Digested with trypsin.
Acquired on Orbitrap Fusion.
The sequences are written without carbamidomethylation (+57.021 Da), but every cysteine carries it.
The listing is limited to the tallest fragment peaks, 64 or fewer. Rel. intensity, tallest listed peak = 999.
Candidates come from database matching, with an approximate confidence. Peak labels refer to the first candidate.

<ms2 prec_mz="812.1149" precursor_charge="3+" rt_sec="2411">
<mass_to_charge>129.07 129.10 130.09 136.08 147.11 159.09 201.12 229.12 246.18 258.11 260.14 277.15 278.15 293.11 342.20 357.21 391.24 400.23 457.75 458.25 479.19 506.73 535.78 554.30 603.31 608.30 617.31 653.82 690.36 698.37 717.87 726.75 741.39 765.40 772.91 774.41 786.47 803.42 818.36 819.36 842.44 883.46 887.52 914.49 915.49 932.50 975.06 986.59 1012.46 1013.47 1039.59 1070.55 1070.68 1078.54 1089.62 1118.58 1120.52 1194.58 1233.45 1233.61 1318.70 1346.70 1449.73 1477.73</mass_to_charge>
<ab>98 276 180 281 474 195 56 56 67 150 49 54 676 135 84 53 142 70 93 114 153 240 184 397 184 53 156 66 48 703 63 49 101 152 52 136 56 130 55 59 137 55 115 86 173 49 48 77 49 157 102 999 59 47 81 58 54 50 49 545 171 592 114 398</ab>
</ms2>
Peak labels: 147.11 is y1; 246.18 is y2; 786.47 is y7; 887.52 is y8; 975.06 is y17++; 1039.59 is y18++; 129.07 is b2; 258.11 is b3; 653.82 is b12++; 717.87 is b13++; 774.41 is b14++; 129.10 is y1-H2O; 130.09 is y1-NH3; 357.21 is y3-H2O; 765.40 is b14-H2O++
First choice: GAEVEDLRAHIDKLTGILQEVK
Estimated confidence: firm, 99%
PTMs: none; Chemical formula: C106H180N30O35; Precursor error: +0.1 ppm; Backbone bonds with an ion: 10 of 21; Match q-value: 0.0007; Source protein: Kinesin-like protein KIF1C (KIF1C, O43896); Protein's organism: Homo sapiens; Order not shown by the fragments: G1-A2, D6-D12, G16-E20